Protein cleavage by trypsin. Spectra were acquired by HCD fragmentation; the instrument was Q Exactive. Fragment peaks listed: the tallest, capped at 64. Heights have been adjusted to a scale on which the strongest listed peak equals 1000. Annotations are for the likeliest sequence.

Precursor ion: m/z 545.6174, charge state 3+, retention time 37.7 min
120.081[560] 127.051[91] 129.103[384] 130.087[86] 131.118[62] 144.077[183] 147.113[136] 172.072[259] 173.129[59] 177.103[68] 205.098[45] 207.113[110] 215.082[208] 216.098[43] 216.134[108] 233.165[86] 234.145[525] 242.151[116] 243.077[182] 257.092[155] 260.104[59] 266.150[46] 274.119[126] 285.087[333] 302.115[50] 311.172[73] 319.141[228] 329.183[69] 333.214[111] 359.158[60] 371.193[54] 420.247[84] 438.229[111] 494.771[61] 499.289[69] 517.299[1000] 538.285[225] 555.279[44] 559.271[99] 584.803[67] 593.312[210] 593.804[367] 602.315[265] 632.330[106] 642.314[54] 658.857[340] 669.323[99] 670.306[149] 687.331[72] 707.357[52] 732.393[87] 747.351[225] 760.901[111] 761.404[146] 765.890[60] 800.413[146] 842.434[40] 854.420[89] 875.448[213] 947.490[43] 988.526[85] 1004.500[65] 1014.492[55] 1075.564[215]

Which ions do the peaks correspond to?
147.11 = y1 | 234.15 = y2 | 333.21 = y3 | 420.25 = y4 | 517.30 = y5 | 632.33 = y6 | 747.35 = y7 | 875.45 = y8 | 438.23 = y8^2 | 988.53 = y9 | 494.77 = y9^2 | 1075.56 = y10 | 538.29 = y10^2 | 602.32 = y11^2 | 658.86 = y12^2 | 732.39 = y13^2 | 760.90 = y14^2 | 172.07 = b2 | 319.14 = b3 | 129.10 = y1-H2O | 130.09 = y1-NH3 | 216.13 = y2-H2O | 499.29 = y5-H2O | 593.31 = y11-H2O^2 | 593.80 = y11-NH3^2 | 302.12 = b3-NH3 | 144.08 = a2 | 177.10 = internal GF-CO | 205.10 = internal GF | 216.10 = internal QS | 242.15 = internal IQ | 311.17 = internal IQS-H2O | 329.18 = internal IQS | 359.16 = internal KDD | 371.19 = internal PSVS | 120.08 = imm F | 761.40 = y14^2 13C

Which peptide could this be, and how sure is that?
NGFIQSLKDDPSVSK (confidence 0.99)